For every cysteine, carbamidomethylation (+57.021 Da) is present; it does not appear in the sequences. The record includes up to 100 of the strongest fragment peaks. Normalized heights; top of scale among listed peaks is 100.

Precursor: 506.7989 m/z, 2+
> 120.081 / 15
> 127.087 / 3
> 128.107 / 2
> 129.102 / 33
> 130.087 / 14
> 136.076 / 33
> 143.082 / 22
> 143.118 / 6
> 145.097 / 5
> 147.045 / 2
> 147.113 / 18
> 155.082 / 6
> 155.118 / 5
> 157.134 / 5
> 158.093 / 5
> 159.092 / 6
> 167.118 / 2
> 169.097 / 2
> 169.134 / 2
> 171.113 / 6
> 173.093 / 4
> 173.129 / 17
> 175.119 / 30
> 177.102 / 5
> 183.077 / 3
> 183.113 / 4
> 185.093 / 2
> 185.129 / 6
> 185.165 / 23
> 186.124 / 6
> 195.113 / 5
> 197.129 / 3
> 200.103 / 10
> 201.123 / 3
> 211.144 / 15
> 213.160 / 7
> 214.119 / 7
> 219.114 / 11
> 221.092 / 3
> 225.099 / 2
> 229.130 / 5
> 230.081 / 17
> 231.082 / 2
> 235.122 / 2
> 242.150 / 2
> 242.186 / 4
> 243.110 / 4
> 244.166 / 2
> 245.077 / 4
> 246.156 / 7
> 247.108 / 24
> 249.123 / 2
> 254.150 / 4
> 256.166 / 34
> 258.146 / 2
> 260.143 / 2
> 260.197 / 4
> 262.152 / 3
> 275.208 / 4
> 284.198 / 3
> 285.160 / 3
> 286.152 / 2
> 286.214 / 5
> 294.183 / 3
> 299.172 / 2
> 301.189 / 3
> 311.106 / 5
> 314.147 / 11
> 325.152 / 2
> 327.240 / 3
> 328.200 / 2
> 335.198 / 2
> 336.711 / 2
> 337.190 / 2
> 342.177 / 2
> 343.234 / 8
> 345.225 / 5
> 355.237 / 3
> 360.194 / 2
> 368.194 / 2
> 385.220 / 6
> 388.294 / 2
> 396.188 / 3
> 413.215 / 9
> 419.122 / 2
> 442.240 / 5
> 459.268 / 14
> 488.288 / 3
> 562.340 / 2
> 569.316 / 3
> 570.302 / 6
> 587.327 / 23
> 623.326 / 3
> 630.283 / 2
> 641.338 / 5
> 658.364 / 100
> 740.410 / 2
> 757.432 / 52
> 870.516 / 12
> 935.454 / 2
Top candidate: AALVAQNVAR
Probability correct: 0.99
Modifications: none | Molecular formula: C43H77N15O13 | Calculated monoisotopic mass: 1011.5825 Da | Error: +0.7 ppm | Matched intensity: 55% | Bond coverage: 8 of 9 | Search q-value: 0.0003 | From protein: Small ribosomal subunit protein uS3 (rpsC, Q73PM6) | Location: 115-124 | Taxon: Treponema denticola
Marked peaks: 658.364 -> y(6), 757.432 -> y(7), 256.166 -> b(3), 175.119 -> y(1), 587.327 -> y(5), 185.165 -> internal LV-CO, 143.082 -> b(2), 459.268 -> y(4), 870.516 -> y(8), 314.147 -> internal AQN, 200.103 -> internal AQ, 413.215 -> internal VAQN, 213.160 -> internal LV, 214.119 -> internal NV, 246.156 -> y(2), 570.302 -> y(5)-NH3, 186.124 -> internal NV-CO, 171.113 -> internal VA, 185.129 -> internal AL, 143.118 -> internal VA-CO, 158.093 -> y(1)-NH3, 229.130 -> y(2)-NH3, 157.134 -> internal AL-CO, 442.240 -> y(4)-NH3, 641.338 -> y(6)-NH3, 345.225 -> y(3), 243.110 -> internal QN, 327.240 -> a(4), 355.237 -> b(4), 284.198 -> internal ALV, 740.410 -> y(7)-NH3, 342.177 -> internal QNV, 328.200 -> y(3)-NH3, 299.172 -> internal VAQ

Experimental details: Sample origin: Treponema denticola ATCC 35405. Sample details: strain: ATCC 35405. The peptides result from digestion with trypsin. Instrument used: Q Exactive. Fragmentation used: HCD.